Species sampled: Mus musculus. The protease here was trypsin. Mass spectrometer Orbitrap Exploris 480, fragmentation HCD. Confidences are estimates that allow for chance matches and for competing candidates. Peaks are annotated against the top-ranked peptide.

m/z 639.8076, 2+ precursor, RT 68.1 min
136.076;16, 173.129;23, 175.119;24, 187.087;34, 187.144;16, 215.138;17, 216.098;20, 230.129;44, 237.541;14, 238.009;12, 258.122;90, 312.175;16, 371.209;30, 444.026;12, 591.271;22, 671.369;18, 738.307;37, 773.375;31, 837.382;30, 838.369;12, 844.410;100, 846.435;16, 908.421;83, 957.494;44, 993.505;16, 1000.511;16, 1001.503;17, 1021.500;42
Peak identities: 175.119 y1+, 591.271 y5+, 738.307 y6+, 837.382 y7+, 908.421 y8+, 1021.500 y9+, 258.122 b2+, 371.209 b3+, 773.375 y7-CH4SO+, 957.494 y9-CH4SO+, 230.129 a2+
Match: AWIAVM(ox)SEAER
How sure: 99%
Lower-ranked matches: none in contention
Modifications: oxidation on M6
Elemental formula: C55H87N15O18S
Calculated monoisotopic mass: 1277.6074 Da
Precursor error: -5.3 ppm
Intensity explained: 56%
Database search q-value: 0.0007
Protein match: Protein kinase C and casein kinase substrate in neurons protein 2 (Pacsin2, Q9WVE8)
Residues: 82-92
Organism: Mus musculus